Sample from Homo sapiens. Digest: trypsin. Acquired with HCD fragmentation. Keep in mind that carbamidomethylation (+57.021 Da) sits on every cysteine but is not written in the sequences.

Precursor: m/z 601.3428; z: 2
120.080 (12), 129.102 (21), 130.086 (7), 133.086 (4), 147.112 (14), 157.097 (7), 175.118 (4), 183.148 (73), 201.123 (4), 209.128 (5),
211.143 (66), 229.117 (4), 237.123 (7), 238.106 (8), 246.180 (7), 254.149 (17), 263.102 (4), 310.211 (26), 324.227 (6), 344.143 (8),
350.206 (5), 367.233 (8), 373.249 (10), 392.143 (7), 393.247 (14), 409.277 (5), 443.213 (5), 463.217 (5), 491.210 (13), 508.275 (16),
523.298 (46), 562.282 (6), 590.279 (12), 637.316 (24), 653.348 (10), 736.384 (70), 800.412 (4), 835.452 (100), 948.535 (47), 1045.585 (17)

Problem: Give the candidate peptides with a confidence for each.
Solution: [Carbamyl]-LPLVVEDFVK (very strong, 99%)

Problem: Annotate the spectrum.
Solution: 147.112 is y1, 246.180 is y2, 393.247 is y3, 508.275 is y4, 637.316 is y5, 736.384 is y6, 835.452 is y7, 948.535 is y8, 1045.585 is y9, 523.298 is y9++, 157.097 is b1, 254.149 is b2, 367.233 is b3, 130.086 is y1-NH3, 129.102 is a1, 183.148 is int. PL-CO, 201.123 is int. VE-CO, 211.143 is int. PL, 229.117 is int. VE, 263.102 is int. DF, 310.211 is int. PLV, 344.143 is int. VED, 392.143 is int. EDF, 409.277 is int. PLVV, 443.213 is int. VVED, 491.210 is int. VEDF, 653.348 is int. PLVVED, 120.080 is immonium F